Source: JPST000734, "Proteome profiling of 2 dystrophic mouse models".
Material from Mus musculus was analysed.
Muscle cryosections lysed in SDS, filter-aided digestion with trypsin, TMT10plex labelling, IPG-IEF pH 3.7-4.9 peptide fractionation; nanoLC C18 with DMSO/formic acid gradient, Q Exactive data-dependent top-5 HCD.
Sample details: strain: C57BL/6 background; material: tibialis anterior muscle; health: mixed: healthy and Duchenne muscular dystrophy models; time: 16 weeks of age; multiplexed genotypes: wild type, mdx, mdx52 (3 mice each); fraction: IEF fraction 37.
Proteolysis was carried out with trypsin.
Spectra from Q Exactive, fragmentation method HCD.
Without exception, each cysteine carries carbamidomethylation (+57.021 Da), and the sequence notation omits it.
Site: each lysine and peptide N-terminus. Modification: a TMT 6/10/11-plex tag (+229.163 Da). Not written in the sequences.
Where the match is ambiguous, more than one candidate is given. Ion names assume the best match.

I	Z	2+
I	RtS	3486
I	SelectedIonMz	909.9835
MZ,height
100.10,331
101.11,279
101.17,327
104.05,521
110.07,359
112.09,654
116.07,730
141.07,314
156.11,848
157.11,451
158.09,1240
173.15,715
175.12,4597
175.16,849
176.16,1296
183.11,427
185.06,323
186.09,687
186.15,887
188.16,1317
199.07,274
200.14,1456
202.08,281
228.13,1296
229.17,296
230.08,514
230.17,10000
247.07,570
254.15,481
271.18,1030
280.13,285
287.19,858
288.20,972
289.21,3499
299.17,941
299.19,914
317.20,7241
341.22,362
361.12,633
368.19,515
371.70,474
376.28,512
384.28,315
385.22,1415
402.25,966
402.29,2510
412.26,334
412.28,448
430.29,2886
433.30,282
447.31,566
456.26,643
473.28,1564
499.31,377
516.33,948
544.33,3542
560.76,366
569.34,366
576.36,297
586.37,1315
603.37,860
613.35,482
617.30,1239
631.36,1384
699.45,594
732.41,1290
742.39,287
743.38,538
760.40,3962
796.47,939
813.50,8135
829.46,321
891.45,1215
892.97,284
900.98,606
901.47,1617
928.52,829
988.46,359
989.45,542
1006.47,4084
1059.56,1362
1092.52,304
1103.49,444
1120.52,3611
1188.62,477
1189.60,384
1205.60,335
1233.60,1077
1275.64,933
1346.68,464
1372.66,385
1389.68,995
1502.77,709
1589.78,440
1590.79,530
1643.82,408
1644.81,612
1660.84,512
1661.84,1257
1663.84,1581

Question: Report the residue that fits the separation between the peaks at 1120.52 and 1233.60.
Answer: Between the peaks lies a gap of 113.08, matching leucine or isoleucine (L/I), for which the residue mass is 113.08.

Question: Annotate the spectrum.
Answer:
m/z 175.12: y1 +R
m/z 288.20: y2 +L
m/z 402.25: y3 +N
m/z 473.28: y4 +A
m/z 586.37: y5 +L
m/z 699.45: y6 +I
m/z 813.50: y7 +N
m/z 928.52: y8 +D
m/z 1059.56: y9 +M
m/z 1275.64: y11 +SE
m/z 1389.68: y12 +N
m/z 1502.77: y13 +L
m/z 317.20: b1 +S
m/z 430.29: b2 +L
m/z 544.33: b3 +N
m/z 631.36: b4 +S
m/z 760.40: b5 +E
m/z 891.45: b6 +M
m/z 1006.47: b7 +D
m/z 1120.52: b8 +N
m/z 1233.60: b9 +I
m/z 1346.68: b10 +L
m/z 157.11: y1-H2O
m/z 158.09: y1-NH3
m/z 271.18: y2-NH3
m/z 385.22: y3-NH3
m/z 456.26: y4-NH3
m/z 569.34: y5-NH3
m/z 796.47: y7-NH3
m/z 1372.66: y12-NH3
m/z 412.28: b2-H2O
m/z 613.35: b4-H2O
m/z 742.39: b5-H2O
m/z 743.38: b5-NH3
m/z 988.46: b7-H2O
m/z 989.45: b7-NH3
m/z 1103.49: b8-NH3
m/z 289.21: a1
m/z 402.29: a2
m/z 516.33: a3
m/z 603.37: a4
m/z 732.41: a5
m/z 1092.52: a8
m/z 1205.60: a9
m/z 900.98: precursor-H2O(2+)
m/z 901.47: precursor-NH3(2+)
m/z 186.09: internal AN
m/z 200.14: internal LN-CO
m/z 202.08: internal NS
m/z 228.13: internal LN
m/z 230.08: internal DN
m/z 247.07: internal MD
m/z 299.17: internal LAN
m/z 341.22: internal NIL
m/z 361.12: internal MDN
m/z 412.26: internal NILA
m/z 104.05: imm(M)
m/z 112.09: imm(R-NH3)
m/z 230.17: whole tag

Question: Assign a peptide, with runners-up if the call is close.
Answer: SLNSEMDNILANLR
Confidence in the match: 99%

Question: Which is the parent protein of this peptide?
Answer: Trifunctional enzyme subunit alpha, mitochondrial (Hadha, Q8BMS1), residues 647 to 660.

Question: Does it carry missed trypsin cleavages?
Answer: None present.